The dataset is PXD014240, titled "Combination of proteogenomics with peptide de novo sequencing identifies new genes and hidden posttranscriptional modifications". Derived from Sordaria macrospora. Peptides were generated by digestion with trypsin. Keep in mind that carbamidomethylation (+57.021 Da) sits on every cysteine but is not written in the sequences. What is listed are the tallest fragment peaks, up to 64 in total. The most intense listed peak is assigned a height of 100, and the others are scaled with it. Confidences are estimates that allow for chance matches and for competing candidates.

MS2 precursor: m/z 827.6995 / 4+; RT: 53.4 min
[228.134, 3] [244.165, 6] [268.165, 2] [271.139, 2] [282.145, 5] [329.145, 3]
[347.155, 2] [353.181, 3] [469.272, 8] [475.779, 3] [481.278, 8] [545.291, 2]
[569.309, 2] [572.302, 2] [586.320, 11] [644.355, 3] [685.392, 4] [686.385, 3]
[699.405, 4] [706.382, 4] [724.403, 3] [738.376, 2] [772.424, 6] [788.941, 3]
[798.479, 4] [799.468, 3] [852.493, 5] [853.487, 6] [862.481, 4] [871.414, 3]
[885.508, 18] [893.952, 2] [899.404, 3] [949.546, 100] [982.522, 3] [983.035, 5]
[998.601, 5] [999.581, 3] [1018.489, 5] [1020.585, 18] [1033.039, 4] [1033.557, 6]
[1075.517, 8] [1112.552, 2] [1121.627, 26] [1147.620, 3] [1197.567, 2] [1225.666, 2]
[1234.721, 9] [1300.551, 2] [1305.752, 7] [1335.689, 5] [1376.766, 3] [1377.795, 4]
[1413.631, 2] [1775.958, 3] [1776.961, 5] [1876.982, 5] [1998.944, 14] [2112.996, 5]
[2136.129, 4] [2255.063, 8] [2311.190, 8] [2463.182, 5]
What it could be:
#1 TVSEKVQLLSSATSTAEAQAALTAPPSAKPQPK: confident, 99%
Modified residues: none; Molecular formula: C143H243N39O50; Monoisotopic mass: 3306.7671 Da; Precursor error: +0.5 ppm; Backbone bonds with an ion: 19 of 32; From protein: BAR domain-containing protein (SMACR_12585, A0A8S9A0N5); Position in protein: 91-123; Observed mass: 3306.769 Da
Peak annotations: 244.165 is y(2), 469.272 is y(4), 852.493 is y(8), 949.546 is y(9), 1020.585 is y(10), 1121.627 is y(11), 1234.721 is y(12), 1305.752 is y(13), 1376.766 is y(14), 1775.958 is y(18), 1876.982 is y(19), 982.522 is y(20)++, 1033.039 is y(21)++, 2136.129 is y(22), 545.291 is b(5), 644.355 is b(6), 772.424 is b(7), 885.508 is b(8), 998.601 is b(9), 1225.666 is b(12)-H2O, 893.952 is b(18)-NH3++, 271.139 is internal AQA, 282.145 is internal PPS, 329.145 is internal EAQ, 347.155 is internal SSAT, 353.181 is internal APPS, 481.278 is internal PPSAK, 1776.961 is y(18) M+1
Another precursor seems to contribute: QVAANPDDQAHGMTAIYLPENVK/3 at m/z 828.07, with 228.134 is b(2), 586.320 is y(5), 699.405 is y(6), 1335.689 is y(12), 1998.944 is y(18), 2112.996 is y(19), 2255.063 is y(21)